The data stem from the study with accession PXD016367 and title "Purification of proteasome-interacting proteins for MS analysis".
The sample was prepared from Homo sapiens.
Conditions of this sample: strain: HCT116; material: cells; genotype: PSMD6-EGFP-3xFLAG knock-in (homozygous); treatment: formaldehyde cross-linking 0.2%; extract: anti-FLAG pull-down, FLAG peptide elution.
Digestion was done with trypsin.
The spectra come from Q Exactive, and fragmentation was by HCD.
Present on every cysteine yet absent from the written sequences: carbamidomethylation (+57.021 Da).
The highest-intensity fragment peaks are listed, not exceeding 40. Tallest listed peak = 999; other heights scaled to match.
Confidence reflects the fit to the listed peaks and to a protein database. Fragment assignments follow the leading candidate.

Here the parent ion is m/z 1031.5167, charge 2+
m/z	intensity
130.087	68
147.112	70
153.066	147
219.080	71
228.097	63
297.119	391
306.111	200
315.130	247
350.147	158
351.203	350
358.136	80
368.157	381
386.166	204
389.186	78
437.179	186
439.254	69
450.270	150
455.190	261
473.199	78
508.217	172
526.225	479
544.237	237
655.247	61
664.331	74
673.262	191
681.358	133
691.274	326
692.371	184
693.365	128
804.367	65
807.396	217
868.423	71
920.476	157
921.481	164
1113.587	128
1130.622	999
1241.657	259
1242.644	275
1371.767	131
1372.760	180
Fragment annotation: 147.11 [y1+], 351.20 [y3+], 450.27 [y4+], 692.37 [y6+], 807.40 [y7+], 920.48 [y8+], 1130.62 [y10+], 1371.77 [y12+], 228.10 [b3+], 315.13 [b4+], 386.17 [b5+], 473.20 [b6+], 544.24 [b7+], 691.27 [b8+], 804.37 [b9+], 130.09 [y1-NH3+], 1113.59 [y10-NH3+], 1241.66 [y11-NH3+], 153.07 [b2-H2O+], 297.12 [b4-H2O+], 368.16 [b5-H2O+], 455.19 [b6-H2O+], 526.23 [b7-H2O+], 673.26 [b8-H2O+], 219.08 [internal AM[Oxidation]], 306.11 [internal SAM[Oxidation]], 358.14 [internal DNQ], 389.19 [internal M[Oxidation]LQ], 439.25 [internal PLLD], 681.36 [internal PLLDNQ], 921.48 [y8+ isotope], 1372.76 [y12+ isotope]
Matches:
1) [Acetyl]-AGGSASAM[Oxidation]LQPLLDNQVGFK: probable, 90%
Modified residues: acetylation on the N-terminus and oxidation on M8; Molecular formula: C89H144N24O30S; Calculated mass: 2061.0201 Da; Bond coverage: 14 of 19; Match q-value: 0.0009; Source protein: Proteasome subunit beta type-1 (PSMB1, P20618); Position in protein: 165-184; Order not fixed by the main ion series: A1-G3, P11-L12, N15-Q16, G18-F19